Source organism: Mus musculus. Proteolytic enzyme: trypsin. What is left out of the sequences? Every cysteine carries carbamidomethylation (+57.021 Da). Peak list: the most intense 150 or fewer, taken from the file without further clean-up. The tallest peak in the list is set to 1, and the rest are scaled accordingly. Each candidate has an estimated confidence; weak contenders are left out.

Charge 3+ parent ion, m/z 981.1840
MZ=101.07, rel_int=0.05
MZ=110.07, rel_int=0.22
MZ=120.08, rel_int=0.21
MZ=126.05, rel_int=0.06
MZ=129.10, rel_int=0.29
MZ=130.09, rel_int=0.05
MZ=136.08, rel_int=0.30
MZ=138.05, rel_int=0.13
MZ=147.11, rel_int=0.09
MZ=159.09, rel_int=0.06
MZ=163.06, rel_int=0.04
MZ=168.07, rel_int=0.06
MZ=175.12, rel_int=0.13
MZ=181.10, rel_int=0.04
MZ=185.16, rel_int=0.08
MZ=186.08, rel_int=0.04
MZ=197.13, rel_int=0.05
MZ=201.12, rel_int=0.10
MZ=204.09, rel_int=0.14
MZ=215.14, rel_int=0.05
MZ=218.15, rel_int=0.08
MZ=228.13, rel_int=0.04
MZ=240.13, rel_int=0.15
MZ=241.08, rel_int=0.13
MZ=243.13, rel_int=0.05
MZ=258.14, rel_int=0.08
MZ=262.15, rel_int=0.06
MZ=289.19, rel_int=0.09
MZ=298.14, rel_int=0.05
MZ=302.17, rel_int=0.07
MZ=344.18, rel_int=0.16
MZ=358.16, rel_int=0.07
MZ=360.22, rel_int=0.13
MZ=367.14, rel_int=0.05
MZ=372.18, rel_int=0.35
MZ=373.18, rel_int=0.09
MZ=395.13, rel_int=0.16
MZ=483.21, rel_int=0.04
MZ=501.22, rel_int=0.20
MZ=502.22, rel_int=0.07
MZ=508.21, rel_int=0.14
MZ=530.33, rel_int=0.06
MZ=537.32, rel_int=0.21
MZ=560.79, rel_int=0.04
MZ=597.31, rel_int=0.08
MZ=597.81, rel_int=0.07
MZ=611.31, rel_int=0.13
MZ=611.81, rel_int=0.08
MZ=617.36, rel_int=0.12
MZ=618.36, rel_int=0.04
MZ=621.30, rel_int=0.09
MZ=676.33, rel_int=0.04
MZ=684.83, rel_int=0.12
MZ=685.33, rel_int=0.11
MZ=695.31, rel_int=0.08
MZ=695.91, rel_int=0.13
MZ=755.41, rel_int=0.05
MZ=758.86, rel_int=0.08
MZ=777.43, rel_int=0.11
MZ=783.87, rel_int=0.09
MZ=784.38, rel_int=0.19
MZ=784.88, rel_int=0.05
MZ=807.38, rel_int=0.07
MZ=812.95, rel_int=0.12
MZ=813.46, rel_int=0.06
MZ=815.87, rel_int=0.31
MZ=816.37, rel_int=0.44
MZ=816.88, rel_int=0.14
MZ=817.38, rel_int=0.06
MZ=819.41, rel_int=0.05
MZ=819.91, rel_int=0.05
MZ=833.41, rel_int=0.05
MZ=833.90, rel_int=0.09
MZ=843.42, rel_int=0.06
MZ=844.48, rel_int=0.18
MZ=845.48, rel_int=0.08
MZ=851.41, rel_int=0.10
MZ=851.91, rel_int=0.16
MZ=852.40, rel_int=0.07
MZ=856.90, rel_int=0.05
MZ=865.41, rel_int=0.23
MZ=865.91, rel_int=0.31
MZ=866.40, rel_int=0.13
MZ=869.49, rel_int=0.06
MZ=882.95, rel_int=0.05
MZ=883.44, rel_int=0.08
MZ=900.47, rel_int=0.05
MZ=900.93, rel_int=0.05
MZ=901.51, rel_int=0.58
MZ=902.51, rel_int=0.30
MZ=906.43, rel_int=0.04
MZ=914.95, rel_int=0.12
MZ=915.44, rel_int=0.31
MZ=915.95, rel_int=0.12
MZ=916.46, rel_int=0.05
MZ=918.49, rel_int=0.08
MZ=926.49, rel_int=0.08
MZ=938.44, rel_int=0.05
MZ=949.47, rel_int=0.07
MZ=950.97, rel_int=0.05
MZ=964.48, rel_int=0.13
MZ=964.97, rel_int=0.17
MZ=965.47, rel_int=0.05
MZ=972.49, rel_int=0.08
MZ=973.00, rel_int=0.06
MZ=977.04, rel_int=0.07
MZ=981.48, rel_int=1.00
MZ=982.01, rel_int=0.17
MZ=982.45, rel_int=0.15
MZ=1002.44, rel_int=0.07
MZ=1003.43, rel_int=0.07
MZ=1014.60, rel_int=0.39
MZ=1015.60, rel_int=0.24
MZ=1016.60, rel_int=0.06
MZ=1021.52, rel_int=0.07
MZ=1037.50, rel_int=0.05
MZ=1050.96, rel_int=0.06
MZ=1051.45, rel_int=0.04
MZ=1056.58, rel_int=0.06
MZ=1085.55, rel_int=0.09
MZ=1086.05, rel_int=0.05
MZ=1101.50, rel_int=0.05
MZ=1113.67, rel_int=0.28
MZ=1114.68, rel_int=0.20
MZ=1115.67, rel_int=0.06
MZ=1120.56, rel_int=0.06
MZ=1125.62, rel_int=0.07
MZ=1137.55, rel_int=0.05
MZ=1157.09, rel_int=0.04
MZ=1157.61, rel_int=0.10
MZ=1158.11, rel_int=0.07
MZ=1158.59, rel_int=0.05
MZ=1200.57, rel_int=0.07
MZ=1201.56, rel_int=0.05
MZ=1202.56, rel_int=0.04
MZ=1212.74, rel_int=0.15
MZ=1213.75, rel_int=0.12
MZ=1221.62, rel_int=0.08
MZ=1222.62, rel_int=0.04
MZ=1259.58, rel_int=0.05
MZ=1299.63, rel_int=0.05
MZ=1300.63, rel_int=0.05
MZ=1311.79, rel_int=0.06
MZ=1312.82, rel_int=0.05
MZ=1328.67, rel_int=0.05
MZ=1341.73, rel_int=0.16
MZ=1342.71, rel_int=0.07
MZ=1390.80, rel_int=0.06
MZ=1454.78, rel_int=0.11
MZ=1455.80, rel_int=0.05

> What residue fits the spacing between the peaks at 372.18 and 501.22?
That is a gap of 129.04, so it matches glutamate (E) (residue mass 129.04).

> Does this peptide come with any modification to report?
Yes. The peptide carries the following: acetylation on the N-terminus and oxidation on M12.

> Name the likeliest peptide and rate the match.
(ac)-TDLEKPSITGHM(ox)FDVVVIGGGISGLAAAK
Estimated confidence: 0.99

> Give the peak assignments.
110.07,imm H
120.08,imm F
129.10,y1-18
130.09,y1-17
147.11,y1
197.13,int(IT-18)
201.12,y2-17
215.14,int(IT)
218.15,y2
228.13,int(IGG)
240.13,int(EK-18)
241.08,b2-18
243.13,int(LE)
258.14,int(EK)
289.19,y3
344.18,a3
360.22,y4
372.18,b3
373.18,b3 iso1
483.21,b4-18
501.22,b4
502.22,b4 iso1
530.33,y6
611.31,b11^2+
611.81,b11^2+ iso1
617.36,y7
618.36,y7 iso1
676.33,b12-17^2+
684.83,b12^2+
685.33,b12^2+ iso1
815.87,b14^2+
816.37,b14^2+ iso1
816.88,b14^2+ iso2
817.38,b14^2+ iso3
844.48,y10
856.90,b15-17^2+
865.41,b15^2+
865.91,b15^2+ iso1
866.40,b15^2+ iso2
901.51,y11
902.51,y11 iso1
914.95,b16^2+
926.49,b8
964.48,b17^2+
1014.60,y12
1015.60,y12 iso1
1016.60,y12 iso2
1113.67,y13
1114.68,y13 iso1
1115.67,y13 iso2
1212.74,y14
1213.75,y14 iso1
1221.62,b11
1222.62,b11 iso1
1311.79,y15